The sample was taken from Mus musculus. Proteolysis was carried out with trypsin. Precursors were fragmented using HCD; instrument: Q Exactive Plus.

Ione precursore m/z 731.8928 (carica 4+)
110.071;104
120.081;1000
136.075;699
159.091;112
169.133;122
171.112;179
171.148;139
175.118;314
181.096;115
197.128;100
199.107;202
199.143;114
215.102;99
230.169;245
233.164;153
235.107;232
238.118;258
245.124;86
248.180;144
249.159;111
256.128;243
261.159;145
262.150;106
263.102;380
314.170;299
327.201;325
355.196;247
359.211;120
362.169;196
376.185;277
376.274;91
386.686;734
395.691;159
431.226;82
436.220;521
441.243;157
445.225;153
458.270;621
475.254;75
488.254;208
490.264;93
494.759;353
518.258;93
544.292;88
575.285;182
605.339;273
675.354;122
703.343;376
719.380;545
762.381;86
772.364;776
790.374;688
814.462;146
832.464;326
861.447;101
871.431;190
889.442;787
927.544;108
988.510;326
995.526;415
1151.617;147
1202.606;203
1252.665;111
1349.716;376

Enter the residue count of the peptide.
It contains 24 residues.

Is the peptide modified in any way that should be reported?
Yes, this peptide carries a TMT 6/10/11-plex tag on the N-terminus.

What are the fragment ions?
* 175.12 = y1
* 262.15 = y2
* 458.27 = y4
* 605.34 = y5
* 719.38 = y6
* 832.46 = y7
* 995.53 = y8
* 1151.62 = y10
* 1252.67 = y11
* 1349.72 = y12
* 359.21 = b1
* 488.25 = b2
* 575.29 = b3
* 703.34 = b4
* 790.37 = b5
* 889.44 = b6
* 988.51 = b7
* 1202.61 = b9
* 245.12 = y2-NH3
* 441.24 = y4-NH3
* 772.36 = b5-H2O
* 871.43 = b6-H2O
* 762.38 = a5
* 861.45 = a6
* 169.13 = PV-CO internal
* 171.11 = PT-CO internal
* 171.15 = VV-CO internal
* 181.10 = PT-H2O internal
* 197.13 = PV internal
* 199.11 = PT internal
* 199.14 = VV internal
* 215.10 = VD internal
* 233.16 = FL-CO internal
* 235.11 = DF-CO internal
* 238.12 = PTG-H2O internal
* 256.13 = PTG internal
* 261.16 = FL internal
* 263.10 = DF internal
* 314.17 = VVD internal
* 355.20 = PTGV internal
* 362.17 = VDF internal
* 376.19 = DFL internal
* 431.23 = FPVS internal
* 475.25 = VDFL internal
* 490.26 = VYLN internal
* 518.26 = PTGVY internal
* 120.08 = Imm-F
* 136.08 = Imm-Y
* 230.17 = cleaved tag

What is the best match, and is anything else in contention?
(tmt)-EESQSVVVDFLLPTGVYLNFPVSR
ID confidence: confident
Other candidates: none in contention